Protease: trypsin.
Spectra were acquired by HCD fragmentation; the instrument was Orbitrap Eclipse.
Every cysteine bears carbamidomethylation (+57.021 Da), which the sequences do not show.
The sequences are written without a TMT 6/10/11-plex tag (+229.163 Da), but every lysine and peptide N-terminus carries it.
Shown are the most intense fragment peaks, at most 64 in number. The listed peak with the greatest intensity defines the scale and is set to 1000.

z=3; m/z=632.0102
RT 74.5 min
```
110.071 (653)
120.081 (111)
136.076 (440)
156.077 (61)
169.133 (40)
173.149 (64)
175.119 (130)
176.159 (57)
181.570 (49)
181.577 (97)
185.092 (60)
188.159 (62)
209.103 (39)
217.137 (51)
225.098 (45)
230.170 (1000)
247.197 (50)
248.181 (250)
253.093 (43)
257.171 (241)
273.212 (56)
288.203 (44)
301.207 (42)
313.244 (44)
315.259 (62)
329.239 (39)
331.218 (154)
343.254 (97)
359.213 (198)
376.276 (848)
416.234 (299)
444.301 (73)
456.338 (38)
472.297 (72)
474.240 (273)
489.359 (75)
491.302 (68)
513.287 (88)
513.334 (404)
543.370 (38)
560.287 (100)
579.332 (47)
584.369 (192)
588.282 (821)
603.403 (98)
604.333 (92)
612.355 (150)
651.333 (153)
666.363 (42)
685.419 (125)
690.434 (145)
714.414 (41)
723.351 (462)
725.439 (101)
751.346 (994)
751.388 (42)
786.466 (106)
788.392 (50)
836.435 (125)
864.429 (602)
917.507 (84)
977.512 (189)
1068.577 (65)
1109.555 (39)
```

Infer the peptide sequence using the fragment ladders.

A precursor at m/z 632.0102 with charge 3+ means a neutral mass of 1893.009 Da.

y ladder (C-terminus first), start = water + proton (19.018):
y1 376.276: +357.258 = K(+229.16)
y2 513.334: +137.058 = H
y3 584.369: +71.035 = A
y4 685.419: +101.050 = T
y5 786.466: +101.047 = T
y6 917.507: +131.041 = M
Delta (MH+ - last y): 976.51 = an unassigned stretch

The b-ion series, read from the N-terminus, with a start of 1.007 (one proton):
b1 359.213: +358.206 = E with the terminal +229.16
b2 474.240: +115.027 = D
b3 588.282: +114.042 = N
b4 751.346: +163.064 = Y
b5 864.429: +113.083 = L/I
b6 977.512: +113.083 = L/I

The peptide assignment is EDNYIIMTTAHK, for which the calculated mass is 1893.007 Da. Caveat: nothing in these steps tells L from I.

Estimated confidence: secure
Interpreted peaks: y1 +K at 376.276; y2 +H at 513.334; y2 2+ at 257.171; y3 +A at 584.369; y4 +T at 685.419; y5 +T at 786.466; y6 +M at 917.507; b1 +E at 359.213; b2 +D at 474.240; b3 +N at 588.282; b4 +Y at 751.346; b5 +I at 864.429; b6 +I at 977.512; a1 at 331.218; a3 at 560.287; a4 at 723.351; a5 at 836.435; int AH at 209.103; Imm-H at 110.071; Imm-Y at 136.076; intact tag at 230.170